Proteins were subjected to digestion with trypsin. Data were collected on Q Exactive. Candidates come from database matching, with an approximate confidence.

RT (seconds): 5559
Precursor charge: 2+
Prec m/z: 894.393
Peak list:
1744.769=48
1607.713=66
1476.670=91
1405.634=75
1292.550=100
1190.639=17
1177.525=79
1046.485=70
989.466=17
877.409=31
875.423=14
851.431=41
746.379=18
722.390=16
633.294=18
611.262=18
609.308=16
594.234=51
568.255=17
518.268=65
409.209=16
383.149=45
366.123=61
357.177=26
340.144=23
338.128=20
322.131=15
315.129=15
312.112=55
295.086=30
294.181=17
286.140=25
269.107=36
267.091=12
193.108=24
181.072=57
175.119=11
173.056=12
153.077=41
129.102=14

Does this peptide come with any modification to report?
Yes. On the peptide: carbamylation on the N-terminus.

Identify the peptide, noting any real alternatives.
[Carbamyl]-HMALDMGNEIDTQNR 0.90

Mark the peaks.
a1 153.077, y1 175.119, b1 181.072, b2 312.112, internal NEI 357.177, b3 383.149, y4 518.268, b5 611.262, y5 633.294, y6 746.379, y7 875.423, y8 989.466, y9 1046.485, y10 1177.525, y11 1292.550, y12 1405.634, y13 1476.670, y14 1607.713

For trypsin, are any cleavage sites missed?
Missed sites: 0.

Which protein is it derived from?
Synaptosomal-associated protein 25 (Snap25, P60881), residues 162 to 176.

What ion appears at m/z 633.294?
You are looking at y5 at m/z 633.294, which corresponds to the last 5 residues (DTQNR), charge 1+.